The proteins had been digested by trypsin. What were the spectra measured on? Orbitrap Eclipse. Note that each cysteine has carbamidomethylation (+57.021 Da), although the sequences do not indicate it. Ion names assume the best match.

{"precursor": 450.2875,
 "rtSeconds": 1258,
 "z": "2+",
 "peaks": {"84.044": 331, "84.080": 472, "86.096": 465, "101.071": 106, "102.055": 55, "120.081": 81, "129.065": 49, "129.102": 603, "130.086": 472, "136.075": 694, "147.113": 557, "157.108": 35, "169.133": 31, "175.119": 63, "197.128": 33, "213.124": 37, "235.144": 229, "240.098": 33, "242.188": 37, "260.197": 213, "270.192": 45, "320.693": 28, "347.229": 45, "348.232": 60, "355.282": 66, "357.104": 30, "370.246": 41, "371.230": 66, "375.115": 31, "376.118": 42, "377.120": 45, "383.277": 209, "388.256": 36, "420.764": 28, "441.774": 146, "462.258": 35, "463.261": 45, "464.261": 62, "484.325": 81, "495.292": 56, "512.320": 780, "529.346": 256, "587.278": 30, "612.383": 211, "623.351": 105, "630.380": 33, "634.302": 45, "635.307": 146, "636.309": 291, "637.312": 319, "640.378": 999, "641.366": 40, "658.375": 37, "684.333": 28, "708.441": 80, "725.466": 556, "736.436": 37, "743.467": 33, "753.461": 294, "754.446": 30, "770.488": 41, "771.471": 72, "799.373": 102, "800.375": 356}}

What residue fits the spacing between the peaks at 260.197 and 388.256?
The peaks are 128.059 apart, matching glutamine (Q) with residue mass 128.059.

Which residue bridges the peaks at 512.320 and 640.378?
The observed gap, 128.058, agrees with the residue mass of glutamine (Q), 128.059.

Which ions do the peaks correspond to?
ion	m/z
y(1)	147.113
y(2)	260.197
y(3)	388.256
y(5)	630.380
y(6)	743.467
b(2)	270.192
b(3)	383.277
b(4)	512.320
b(5)	640.378
b(5)²⁺	320.693
b(6)	753.461
y(1)-H2O	129.102
y(1)-NH3	130.086
y(2)-H2O	242.188
y(3)-H2O	370.246
y(3)-NH3	371.230
b(4)-NH3	495.292
b(5)-NH3	623.351
b(6)-NH3	736.436
a(3)	355.282
a(4)	484.325
a(5)	612.383
a(6)	725.466
p-NH3²⁺	441.774
immonium E-H2O	84.044
immonium K-NH3	84.080
immonium L/I	86.096
immonium Q	101.071
immonium E	102.055

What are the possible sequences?
RLIEQLK 0.99

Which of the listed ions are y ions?
y1, y2, y3, y5 and y6.

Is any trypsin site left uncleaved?
Yes; the enzyme missed 1, after R1.